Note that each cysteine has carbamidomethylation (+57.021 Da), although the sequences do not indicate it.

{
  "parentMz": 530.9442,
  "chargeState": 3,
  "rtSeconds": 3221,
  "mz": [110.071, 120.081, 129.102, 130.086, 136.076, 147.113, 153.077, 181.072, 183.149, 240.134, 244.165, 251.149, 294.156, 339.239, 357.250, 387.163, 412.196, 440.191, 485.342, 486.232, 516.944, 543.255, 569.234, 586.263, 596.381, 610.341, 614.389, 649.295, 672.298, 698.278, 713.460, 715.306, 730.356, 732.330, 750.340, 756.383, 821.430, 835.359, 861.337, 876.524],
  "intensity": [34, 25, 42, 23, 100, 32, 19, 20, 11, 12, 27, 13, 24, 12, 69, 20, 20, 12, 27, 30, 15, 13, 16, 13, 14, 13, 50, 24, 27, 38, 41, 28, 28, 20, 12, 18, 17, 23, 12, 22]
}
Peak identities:
147.11 y1 +K
357.25 y3 +PL
485.34 y4 +K
614.39 y5 +E
713.46 y6 +V
876.52 y7 +Y
181.07 b1 +[+43.0058]-H
294.16 b2 +L
586.26 b4 +YE
715.31 b5 +E
129.10 y1-H2O
130.09 y1-NH3
339.24 y3-H2O
596.38 y5-H2O
153.08 a1
110.07 Imm-H
136.08 Imm-Y
Top hit: [+43.0058]-HLYEEYVEKPLK [confident, 99%]
PTMs: carbamylation on the N-terminus; Chemical formula: C74H111N17O22; Monoisotopic mass: 1589.8090 Da; Precursor error: +1.1 ppm; Matched intensity: 56%; Backbone bonds with an ion: 9 of 11; Taxon: Homo sapiens; Neutral mass: 1589.811 Da

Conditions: Organism of origin: Homo sapiens. Sample conditions: strain: U2OS; treatment: untreated; time: 0 h; extract: His10-SUMO-2 conjugate purification (denaturing). The protease used was trypsin. Method used for fragmentation: HCD.